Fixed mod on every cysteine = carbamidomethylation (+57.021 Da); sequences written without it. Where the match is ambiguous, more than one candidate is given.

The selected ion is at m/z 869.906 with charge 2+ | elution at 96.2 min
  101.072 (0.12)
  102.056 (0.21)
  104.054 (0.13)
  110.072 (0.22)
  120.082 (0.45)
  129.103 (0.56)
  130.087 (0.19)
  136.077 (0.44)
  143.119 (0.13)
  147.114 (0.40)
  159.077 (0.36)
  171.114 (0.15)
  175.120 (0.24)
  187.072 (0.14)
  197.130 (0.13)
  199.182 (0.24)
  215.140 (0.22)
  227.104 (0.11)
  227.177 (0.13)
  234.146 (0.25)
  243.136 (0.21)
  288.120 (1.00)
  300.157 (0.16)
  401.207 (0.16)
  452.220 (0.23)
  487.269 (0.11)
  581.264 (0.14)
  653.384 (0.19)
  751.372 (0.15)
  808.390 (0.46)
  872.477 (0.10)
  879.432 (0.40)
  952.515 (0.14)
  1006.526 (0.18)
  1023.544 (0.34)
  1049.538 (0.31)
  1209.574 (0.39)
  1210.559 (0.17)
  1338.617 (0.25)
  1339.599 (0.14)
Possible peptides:
* TGEIECGLAGGIESMSK (firm)
Modifications: only the fixed ones | Theoretical neutral mass: 1737.7913 Da | Matched intensity: 66% | Bond coverage: 12 of 16 | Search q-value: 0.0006 | Source protein: acetyl-CoA C-acyltransferase (POT1, A0A1D8PRL6) | Position in protein: 128-144 | Stretches of unproven order: T1-G2, G7-L8, G11-I12, S14-M15
Matched peaks: {"y1 +K": 147.11, "y2 +S": 234.15, "y4 +SM": 452.22, "y5 +E": 581.26, "y7 +GI": 751.37, "y8 +G": 808.39, "y9 +A": 879.43, "y11 +GL": 1049.54, "y12 +C": 1209.57, "y13 +E": 1338.62, "b2 +TG": 159.08, "b3 +E": 288.12, "b4 +I": 401.21, "y1-18": 129.10, "y1-17": 130.09, "int GL-28": 143.12, "int GL": 171.11, "int GE": 187.07, "int EI-28": 215.14, "int EI": 243.14, "int GEI": 300.16, "imm. E": 102.06, "imm. M": 104.05}

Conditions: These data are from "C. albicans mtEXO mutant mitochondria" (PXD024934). The biological material was derived from Candida albicans. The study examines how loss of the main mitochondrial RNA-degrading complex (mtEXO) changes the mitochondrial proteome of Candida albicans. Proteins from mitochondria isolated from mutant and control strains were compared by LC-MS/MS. Conditions of this sample: material: isolated mitochondria; extract: FASP trypsin digest. The digestion used trypsin. Recorded with HCD fragmentation (instrument: LTQ Orbitrap Elite).